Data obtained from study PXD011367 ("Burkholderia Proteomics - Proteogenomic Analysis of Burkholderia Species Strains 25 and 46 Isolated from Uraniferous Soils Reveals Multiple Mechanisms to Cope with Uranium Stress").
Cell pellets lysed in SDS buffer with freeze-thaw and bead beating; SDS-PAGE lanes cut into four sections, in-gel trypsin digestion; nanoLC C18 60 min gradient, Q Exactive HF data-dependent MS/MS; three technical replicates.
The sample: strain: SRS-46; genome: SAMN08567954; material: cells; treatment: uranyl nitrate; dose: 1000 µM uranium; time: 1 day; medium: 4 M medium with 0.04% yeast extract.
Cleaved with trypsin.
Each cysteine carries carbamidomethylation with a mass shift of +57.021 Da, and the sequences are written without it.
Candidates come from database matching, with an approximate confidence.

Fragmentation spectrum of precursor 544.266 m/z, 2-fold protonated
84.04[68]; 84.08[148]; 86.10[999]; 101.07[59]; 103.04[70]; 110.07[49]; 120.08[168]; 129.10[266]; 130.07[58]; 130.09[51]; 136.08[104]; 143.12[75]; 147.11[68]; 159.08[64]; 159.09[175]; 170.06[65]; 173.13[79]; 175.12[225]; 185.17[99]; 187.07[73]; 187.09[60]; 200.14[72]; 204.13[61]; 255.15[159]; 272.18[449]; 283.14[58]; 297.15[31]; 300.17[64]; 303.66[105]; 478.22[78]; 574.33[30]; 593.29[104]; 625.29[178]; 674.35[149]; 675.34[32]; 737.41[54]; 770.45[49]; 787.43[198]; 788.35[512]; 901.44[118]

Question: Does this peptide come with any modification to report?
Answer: No, nothing to report.

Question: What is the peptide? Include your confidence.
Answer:
#1 WIYFTSDR, probability 99%

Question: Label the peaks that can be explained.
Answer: 175.12 = y1, 478.22 = y4, 625.29 = y5, 788.35 = y6, 901.44 = y7, 300.17 = b2, 272.18 = a2, 86.10 = imm L/I, 120.08 = imm F, 136.08 = imm Y, 159.09 = imm W